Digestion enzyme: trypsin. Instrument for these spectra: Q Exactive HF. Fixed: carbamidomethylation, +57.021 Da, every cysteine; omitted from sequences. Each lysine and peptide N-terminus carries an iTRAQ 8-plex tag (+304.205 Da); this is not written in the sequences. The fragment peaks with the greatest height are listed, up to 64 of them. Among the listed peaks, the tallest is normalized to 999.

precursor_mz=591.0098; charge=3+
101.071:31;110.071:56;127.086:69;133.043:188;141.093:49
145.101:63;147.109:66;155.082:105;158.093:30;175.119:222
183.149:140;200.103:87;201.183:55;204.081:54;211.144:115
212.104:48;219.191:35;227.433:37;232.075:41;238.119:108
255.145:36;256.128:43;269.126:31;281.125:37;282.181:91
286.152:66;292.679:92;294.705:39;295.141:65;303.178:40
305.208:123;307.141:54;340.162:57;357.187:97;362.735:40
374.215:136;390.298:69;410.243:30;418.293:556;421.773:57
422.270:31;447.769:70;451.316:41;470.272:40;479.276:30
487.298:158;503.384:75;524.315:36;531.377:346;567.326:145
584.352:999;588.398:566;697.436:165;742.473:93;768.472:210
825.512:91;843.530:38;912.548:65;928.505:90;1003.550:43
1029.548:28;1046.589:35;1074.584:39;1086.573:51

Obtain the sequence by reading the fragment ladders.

The precursor, m/z 591.0098 with charge state 3+, has neutral mass 1770.008 Da.

In the y series, reading runs from the C-terminus and begins at water plus a proton (19.018):
y1 175.119: +156.101 = R
y2 303.178: +128.059 = Q
y3 374.215: +71.037 = A
y4 487.298: +113.083 = L/I
y5 584.352: +97.054 = P
y6 697.436: +113.084 = L/I
y7 768.472: +71.036 = A
y8 928.505: +160.033 = C(+57.02)
y9 1029.548: +101.043 = T
y10 1086.573: +57.025 = G
The last y ion falls 684.44 short of MH+, which corresponds to an unread stretch

Beginning at a proton (1.007), read the b ions from the N-terminus:
b1 418.293: +417.286 = L/I with the terminal +304.21
b2 531.377: +113.084 = L/I
b3 588.398: +57.021 = G
b5 742.473: +154.075 = a gap, perhaps G + P
b6 843.530: +101.057 = T
b7 1003.550: +160.020 = C(+57.02)
b8 1074.584: +71.034 = A

From b 588.398, y 1086.573 and the neutral mass: 97.05 = P

The matched peptide reads LLGPGTCALPLAQR and has a calculated mass of 1770.013 Da. The ladders do not distinguish L from I.

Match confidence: confident
Peak annotations: 175.12 = y1 | 303.18 = y2 | 374.22 = y3 | 487.30 = y4 | 584.35 = y5 | 292.68 = y5++ | 697.44 = y6 | 768.47 = y7 | 928.51 = y8 | 1029.55 = y9 | 1086.57 = y10 | 418.29 = b1 | 531.38 = b2 | 588.40 = b3 | 742.47 = b5 | 843.53 = b6 | 1003.55 = b7 | 1074.58 = b8 | 158.09 = y1-NH3 | 286.15 = y2-NH3 | 357.19 = y3-NH3 | 470.27 = y4-NH3 | 567.33 = y5-NH3 | 825.51 = b6-H2O | 390.30 = a1 | 503.38 = a2 | 1046.59 = a8 | 127.09 = GP-CO internal | 155.08 = GP internal | 183.15 = LP-CO internal | 200.10 = AQ internal | 204.08 = CA-CO internal | 211.14 = LP internal | 212.10 = GPG internal | 232.08 = CA internal | 238.12 = PGT-H2O internal | 256.13 = PGT internal | 282.18 = ALP internal | 101.07 = Imm-Q | 133.04 = Imm-C(cam)